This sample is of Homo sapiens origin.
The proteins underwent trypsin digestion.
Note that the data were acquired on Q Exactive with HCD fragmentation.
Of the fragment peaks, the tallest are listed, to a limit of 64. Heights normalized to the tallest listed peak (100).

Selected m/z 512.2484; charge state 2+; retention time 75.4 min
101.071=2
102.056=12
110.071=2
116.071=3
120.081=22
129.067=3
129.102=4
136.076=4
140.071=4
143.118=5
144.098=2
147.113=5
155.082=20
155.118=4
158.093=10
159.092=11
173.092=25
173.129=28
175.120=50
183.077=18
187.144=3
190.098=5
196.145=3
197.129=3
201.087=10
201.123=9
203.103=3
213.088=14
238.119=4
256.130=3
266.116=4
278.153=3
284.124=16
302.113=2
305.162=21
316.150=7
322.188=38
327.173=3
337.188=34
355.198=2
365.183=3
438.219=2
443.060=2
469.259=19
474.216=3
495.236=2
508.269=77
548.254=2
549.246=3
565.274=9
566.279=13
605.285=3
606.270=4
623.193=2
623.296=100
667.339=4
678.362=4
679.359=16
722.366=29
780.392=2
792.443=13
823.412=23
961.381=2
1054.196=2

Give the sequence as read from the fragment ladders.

The precursor sits at m/z 512.2484 with charge 2+, so the neutral mass is 1022.482 Da.

y ions, from the C-terminus, starting at water plus a proton (19.018):
y1 175.120: +156.102 = R
y2 322.188: +147.068 = F
y3 508.269: +186.081 = W
y4 623.296: +115.027 = D
y5 722.366: +99.070 = V
y6 823.412: +101.046 = T
End of the y ladder to MH+: 200.08 = a gap that could be A + E

What the steps support is (200.08 Da)TVDWFR; they leave the rest open.

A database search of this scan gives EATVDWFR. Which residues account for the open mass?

The gap of 200.08 is EA, calculated 200.080.
Its calculated mass is 1022.482 Da, and the precursor gives 1022.482.

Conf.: 99%
Peaks accounted for: 175.120 (y1), 322.188 (y2), 508.269 (y3), 623.296 (y4), 722.366 (y5), 823.412 (y6), 201.087 (b2), 158.093 (y1-NH3), 305.162 (y2-NH3), 605.285 (y4-H2O), 606.270 (y4-NH3), 183.077 (b2-H2O), 284.124 (b3-H2O), 102.056 (a1), 173.092 (a2), 173.129 (internal-TV-CO), 201.123 (internal-TV), 302.113 (internal-DW), 316.150 (internal-TVD), 548.254 (internal-VDWF), 120.081 (immonium F), 159.092 (immonium W)